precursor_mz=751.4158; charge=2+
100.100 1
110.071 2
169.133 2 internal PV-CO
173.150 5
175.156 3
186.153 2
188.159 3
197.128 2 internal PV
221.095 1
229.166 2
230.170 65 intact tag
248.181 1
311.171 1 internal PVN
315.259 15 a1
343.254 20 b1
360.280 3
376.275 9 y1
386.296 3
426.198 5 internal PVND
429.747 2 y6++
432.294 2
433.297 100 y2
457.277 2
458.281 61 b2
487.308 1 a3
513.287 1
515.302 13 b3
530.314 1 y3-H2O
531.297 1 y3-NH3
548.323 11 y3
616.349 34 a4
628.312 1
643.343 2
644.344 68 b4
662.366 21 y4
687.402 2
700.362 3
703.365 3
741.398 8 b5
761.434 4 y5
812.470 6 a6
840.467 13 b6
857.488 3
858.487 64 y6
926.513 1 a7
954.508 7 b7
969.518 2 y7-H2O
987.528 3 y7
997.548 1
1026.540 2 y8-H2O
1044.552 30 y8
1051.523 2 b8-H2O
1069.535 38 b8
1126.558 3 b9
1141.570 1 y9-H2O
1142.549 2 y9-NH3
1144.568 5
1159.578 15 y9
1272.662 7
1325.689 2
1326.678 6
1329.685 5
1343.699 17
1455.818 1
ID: [+229.1629]-LDGEPVNDGK[+229.1629] (99%)
Mods: a TMT 6/10/11-plex tag on the N-terminus and a TMT 6/10/11-plex tag on K10
Theoretical neutral mass: 1500.8190 Da
Precursor mass error: -1.3 ppm
Matched intensity: 88%
Backbone bonds with an ion: 9 of 9
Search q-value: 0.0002
Precursor neutral mass: 1500.817 Da

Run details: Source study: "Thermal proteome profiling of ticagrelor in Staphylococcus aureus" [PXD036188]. Origin (species): Staphylococcus aureus. Experimental condition: tmt mix: ticagrelor doses and temperatures (2D thermal proteome profiling). The protein sample was treated with trypsin for digestion. Spectra from Q Exactive.